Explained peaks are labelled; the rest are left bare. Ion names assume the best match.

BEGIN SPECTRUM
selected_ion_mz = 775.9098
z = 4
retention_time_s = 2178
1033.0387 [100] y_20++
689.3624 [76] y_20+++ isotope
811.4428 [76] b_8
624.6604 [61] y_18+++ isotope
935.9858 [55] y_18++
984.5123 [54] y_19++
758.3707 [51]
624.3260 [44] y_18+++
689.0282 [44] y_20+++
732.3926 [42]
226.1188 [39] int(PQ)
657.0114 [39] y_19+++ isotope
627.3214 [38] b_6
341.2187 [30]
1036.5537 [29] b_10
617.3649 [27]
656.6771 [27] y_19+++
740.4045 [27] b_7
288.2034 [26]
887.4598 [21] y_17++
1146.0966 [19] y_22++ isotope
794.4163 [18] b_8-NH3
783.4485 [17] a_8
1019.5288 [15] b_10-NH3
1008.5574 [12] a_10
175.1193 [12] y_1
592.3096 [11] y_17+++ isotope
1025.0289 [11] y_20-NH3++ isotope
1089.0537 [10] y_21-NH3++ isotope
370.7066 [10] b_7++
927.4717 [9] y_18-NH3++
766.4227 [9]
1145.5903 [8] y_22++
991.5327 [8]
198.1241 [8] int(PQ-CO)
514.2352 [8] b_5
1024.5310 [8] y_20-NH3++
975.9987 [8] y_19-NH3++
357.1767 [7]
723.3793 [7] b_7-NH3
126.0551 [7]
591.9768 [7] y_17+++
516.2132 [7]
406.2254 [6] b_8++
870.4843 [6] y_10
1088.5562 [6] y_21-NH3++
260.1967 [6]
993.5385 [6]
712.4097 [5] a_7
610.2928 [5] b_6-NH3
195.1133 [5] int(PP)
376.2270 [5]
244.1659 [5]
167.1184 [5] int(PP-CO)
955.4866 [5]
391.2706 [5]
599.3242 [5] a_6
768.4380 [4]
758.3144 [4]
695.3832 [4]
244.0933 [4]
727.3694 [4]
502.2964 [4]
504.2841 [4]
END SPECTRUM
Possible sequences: {"[Carbamyl]-RGAEGILAPQPPPPQQHQERPGAAAIGSAR": "fairly confident"}
Modified residues: carbamylation on the N-terminus
Precursor mass error: +0.8 ppm
Taxon: Homo sapiens
Order not fixed by the main ion series: R1-G5, P9-Q10, P14-R20, P21-A29

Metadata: Organism of origin: Homo sapiens. enzyme=trypsin. Fragmentation method: HCD.